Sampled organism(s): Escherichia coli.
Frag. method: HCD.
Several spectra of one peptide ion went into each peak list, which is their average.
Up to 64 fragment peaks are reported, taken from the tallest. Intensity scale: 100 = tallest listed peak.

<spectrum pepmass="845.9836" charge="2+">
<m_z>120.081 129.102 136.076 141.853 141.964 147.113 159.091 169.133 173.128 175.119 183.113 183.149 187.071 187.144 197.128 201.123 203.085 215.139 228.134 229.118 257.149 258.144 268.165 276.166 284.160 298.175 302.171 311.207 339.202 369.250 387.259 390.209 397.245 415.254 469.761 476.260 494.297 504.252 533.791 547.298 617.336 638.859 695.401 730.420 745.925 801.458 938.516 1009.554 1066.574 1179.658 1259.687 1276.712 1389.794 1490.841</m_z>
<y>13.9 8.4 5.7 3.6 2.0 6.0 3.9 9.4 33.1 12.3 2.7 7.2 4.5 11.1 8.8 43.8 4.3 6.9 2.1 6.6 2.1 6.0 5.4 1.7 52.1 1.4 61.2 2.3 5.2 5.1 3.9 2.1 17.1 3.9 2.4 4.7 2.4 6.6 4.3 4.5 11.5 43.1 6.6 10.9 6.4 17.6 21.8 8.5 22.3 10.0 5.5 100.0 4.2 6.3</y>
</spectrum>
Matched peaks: {"y1 +R": 175.119, "y2 +T": 276.166, "y3 +N": 390.209, "y4 +N": 504.252, "y5 +L": 617.336, "y6 +I": 730.420, "y7 +A": 801.458, "y8 +H": 938.516, "y8²⁺": 469.761, "y9 +A": 1009.554, "y10 +G": 1066.574, "y10²⁺": 533.791, "y11 +L": 1179.658, "y12 +P": 1276.712, "y12²⁺": 638.859, "y13 +L": 1389.794, "y13²⁺": 695.401, "y14 +T": 1490.841, "y14²⁺": 745.925, "b2 +TV": 201.123, "b3 +T": 302.171, "b4 +L": 415.254, "y12-NH3": 1259.687, "b2-H2O": 183.113, "b3-H2O": 284.160, "b4-H2O": 397.245, "b5-H2O": 494.297, "a2": 173.128, "a4": 387.259, "internal TL-CO": 187.144, "internal TL-H2O": 197.128, "internal TL": 215.139, "internal LN": 228.134, "internal PLG": 268.165, "internal PLGA": 339.202, "internal PLGAH": 476.260, "internal PLGAHA": 547.298}
Call: TVTLPLGAHAILNNTR, very strong, 99%
Intensity explained: 86% | Source protein: Murein tetrapeptide carboxypeptidase (ldcA, P76008) | Residues: 274-289 | Organism: Escherichia coli